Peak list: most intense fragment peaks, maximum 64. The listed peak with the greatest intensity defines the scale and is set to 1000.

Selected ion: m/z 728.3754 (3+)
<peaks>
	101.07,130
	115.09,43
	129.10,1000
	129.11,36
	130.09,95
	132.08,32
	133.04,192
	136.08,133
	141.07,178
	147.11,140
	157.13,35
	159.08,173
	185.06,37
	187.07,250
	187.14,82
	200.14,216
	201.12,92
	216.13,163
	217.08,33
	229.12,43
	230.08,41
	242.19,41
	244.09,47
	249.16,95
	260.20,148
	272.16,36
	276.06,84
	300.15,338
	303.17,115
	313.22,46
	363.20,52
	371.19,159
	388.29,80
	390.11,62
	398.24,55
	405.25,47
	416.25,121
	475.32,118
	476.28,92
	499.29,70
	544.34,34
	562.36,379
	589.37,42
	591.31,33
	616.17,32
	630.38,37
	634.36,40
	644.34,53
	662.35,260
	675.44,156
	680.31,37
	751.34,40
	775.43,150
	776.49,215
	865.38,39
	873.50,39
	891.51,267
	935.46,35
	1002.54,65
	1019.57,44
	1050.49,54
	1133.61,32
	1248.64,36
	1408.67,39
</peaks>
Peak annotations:
- Q immonium, 101.07
- y_1-H2O, 129.10
- y_1-NH3, 130.09
- C(cam) immonium, 133.04
- Y immonium, 136.08
- y_1, 147.11
- a_2, 159.08
- b_2, 187.07
- AK internal, 200.14
- IS internal, 201.12
- SK internal, 216.13
- DT internal, 217.08
- DL internal, 229.12
- DN internal, 230.08
- y_2-H2O, 242.19
- QD internal, 244.09
- y_2, 260.20
- a_3, 272.16
- C(+57.02)D internal, 276.06
- b_3, 300.15
- SSK internal, 303.17
- LAK internal, 313.22
- AKY internal, 363.20
- b_4, 371.19
- y_3, 388.29
- C(+57.02)DN internal, 390.11
- KYI internal, 405.25
- ISSK internal, 416.25
- y_4, 475.32
- LAKY internal, 476.28
- b_5, 499.29
- y_5-H2O, 544.34
- y_5, 562.36
- a_6, 634.36
- b_6-H2O, 644.34
- b_6, 662.35
- y_6, 675.44
- b_7, 775.43
- y_7, 776.49
- y_8-H2O, 873.50
- y_8, 891.51
- b_8, 935.46
- y_9-NH3, 1002.54
- y_9, 1019.57
- b_9, 1050.49
- y_10, 1133.61
- y_11, 1248.64
- y_12, 1408.67
Ranking:
- ADLAKYIC(+57.02)DNQDTISSKLK | 0.99
Precursor error: +4.8 ppm | Bond coverage: 17 of 18 | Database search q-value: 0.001 | Stretches of unproven order: A1-D2

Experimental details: The sample under study is from Homo sapiens. Experimental condition: strain: HEC-1-B; material: cells; treatment: anti-HA immunoprecipitation. Digest: trypsin. Note that the data were acquired on LTQ Orbitrap Elite with HCD fragmentation.